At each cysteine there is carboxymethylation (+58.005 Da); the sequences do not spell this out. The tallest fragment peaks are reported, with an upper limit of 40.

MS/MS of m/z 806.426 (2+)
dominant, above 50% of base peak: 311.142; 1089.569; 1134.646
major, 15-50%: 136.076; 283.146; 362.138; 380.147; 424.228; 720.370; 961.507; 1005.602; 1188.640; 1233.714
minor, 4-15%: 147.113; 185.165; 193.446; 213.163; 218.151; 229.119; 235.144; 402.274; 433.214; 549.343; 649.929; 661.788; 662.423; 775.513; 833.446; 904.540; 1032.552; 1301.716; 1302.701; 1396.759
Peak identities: 147.113 (y1 +K); 720.370 (y6); 833.446 (y7 +I); 961.507 (y9 +GA); 1032.552 (y10 +A); 1089.569 (y11 +G); 1188.640 (y12 +V); 1301.716 (y13 +L); 311.142 (b2 +YF); 424.228 (b3 +L); 283.146 (a2); 185.165 (int. LV-CO); 213.163 (int. LV); 136.076 (immonium Y)
ID: YFLVGAGAIGCELLK
Posterior probability: 99%
Calculated mass: 1610.8378 Da
Intensity explained: 61%
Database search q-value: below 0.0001
Probable co-eluting peptide: ESYVETELIFALAK [z=2] - 218.151 (y2); 380.147 (b3); 402.274 (y4); 549.343 (y5); 775.513 (y7); 1005.602 (y9); 1134.646 (y10); 1233.714 (y11)

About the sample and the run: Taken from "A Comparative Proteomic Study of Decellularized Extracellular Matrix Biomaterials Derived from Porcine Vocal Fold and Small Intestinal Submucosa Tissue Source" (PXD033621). Organism: Sus scrofa. The proteins underwent trypsin digestion. The mass spectrometer was Orbitrap Fusion.